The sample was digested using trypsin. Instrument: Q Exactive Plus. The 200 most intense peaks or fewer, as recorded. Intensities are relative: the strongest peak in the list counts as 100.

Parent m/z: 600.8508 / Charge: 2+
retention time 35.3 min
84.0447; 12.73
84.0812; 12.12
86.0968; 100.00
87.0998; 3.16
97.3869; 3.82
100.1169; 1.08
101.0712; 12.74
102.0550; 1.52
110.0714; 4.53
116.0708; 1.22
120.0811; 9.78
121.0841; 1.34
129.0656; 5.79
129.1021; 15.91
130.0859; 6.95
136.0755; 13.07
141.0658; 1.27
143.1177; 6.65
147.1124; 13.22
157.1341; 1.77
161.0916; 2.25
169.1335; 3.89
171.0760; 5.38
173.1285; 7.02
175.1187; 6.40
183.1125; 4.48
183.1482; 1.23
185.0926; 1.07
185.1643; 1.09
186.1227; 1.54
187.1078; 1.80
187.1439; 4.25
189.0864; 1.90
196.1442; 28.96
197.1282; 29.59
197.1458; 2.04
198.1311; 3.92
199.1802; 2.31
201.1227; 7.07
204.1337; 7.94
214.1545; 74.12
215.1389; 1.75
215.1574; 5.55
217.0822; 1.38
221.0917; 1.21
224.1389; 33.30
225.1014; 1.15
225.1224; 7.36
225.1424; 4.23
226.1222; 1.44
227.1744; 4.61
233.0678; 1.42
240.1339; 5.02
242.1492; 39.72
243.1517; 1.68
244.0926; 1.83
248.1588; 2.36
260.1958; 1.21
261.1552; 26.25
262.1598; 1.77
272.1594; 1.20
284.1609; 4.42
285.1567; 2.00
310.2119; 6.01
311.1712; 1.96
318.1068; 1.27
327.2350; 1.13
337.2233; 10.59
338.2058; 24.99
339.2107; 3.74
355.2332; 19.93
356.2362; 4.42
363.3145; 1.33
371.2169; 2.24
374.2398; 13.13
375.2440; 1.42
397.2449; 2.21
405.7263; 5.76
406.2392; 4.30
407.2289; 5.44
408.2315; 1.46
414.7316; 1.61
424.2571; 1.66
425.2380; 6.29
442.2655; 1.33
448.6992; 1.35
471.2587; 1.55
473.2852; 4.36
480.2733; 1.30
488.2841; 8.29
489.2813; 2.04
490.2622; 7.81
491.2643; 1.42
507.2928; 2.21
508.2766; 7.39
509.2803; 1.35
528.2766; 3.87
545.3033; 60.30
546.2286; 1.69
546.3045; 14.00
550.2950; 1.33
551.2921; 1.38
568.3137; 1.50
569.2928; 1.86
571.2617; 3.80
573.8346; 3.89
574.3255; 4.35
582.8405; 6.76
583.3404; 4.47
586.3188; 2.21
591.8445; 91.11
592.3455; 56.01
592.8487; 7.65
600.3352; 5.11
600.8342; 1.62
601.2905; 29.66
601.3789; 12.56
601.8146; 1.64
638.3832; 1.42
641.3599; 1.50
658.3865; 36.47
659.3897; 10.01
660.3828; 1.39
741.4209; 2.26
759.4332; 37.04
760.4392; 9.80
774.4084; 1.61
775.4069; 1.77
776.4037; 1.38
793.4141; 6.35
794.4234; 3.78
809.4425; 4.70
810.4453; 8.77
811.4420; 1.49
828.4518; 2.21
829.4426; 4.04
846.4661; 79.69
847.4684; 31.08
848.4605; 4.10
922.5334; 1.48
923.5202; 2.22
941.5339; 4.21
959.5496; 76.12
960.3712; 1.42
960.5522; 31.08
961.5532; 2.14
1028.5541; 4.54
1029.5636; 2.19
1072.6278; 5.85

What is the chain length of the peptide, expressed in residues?
Residues: 12.

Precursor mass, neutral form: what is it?
The m/z less the proton mass (1.00728), all multiplied by 2, is 1199.687 Da.

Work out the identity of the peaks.
imm Q-17	84.04
imm K-17	84.08
imm L/I	86.10
imm L/I isotope	87.10
a1	101.07
y1-18	129.10
y1-17	130.09
y1	147.11
internal-ST-28	161.09
internal-ST-18	171.08
internal-LS-28	173.13
internal-LS-18	183.11
y2-18	186.12
y2-17	187.11
internal-TL-28	187.14
internal-ST	189.09
internal-TL-18	197.13
internal-TL-18 isotope	198.13
internal-LL-28	199.18
internal-LS	201.12
y2	204.13
a2	214.15
internal-TL	215.14
a2 isotope	215.16
b2-18	224.14
b2-17	225.12
b2-18 isotope	225.14
internal-LL	227.17
b2	242.15
b2 isotope	243.15
y3	261.16
y3 isotope	262.16
internal-TLG	272.16
internal-LGN	285.16
a3	327.24
b3-18	337.22
b3-17	338.21
b3-17 isotope	339.21
b3	355.23
b3 isotope	356.24
y8-18^2	371.22
y4	374.24
y4 isotope	375.24
y9-18^2	414.73
b4-18	424.26
b4-17	425.24
b4	442.27
y5-17	471.26
y10^2	480.27
y5	488.28
y6-17	528.28
y6	545.30
y6 isotope	546.30
p-18^2	591.84
p-18^2 isotope	592.35
p-18^2 2nd isotope	592.85
b6-18	638.38
y7-17	641.36
y7	658.39
y7 isotope	659.39
y8-18	741.42
y8	759.43
y8 isotope	760.44
b8-18	809.44
y9-18	828.45
y9-17	829.44
y9	846.47
y9 isotope	847.47
b9-18	922.53
b9-17	923.52
y10-18	941.53
y10	959.55
y10 isotope	960.55
y10 2nd isotope	961.55
y11	1072.63

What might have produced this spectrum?
  QLLSTLGNLGGK	99%

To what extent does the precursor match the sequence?
Expected m/z 600.8510; deviation -0.3 ppm.

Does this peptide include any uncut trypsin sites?
No missed cleavages.

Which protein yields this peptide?
GH26 domain-containing protein (NEZAVI_LOCUS689, A0A9P0GZI8), residues 42 to 53.

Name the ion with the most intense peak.
Identity of m/z 86.0968: imm L/I - the immonium ion of leucine or isoleucine.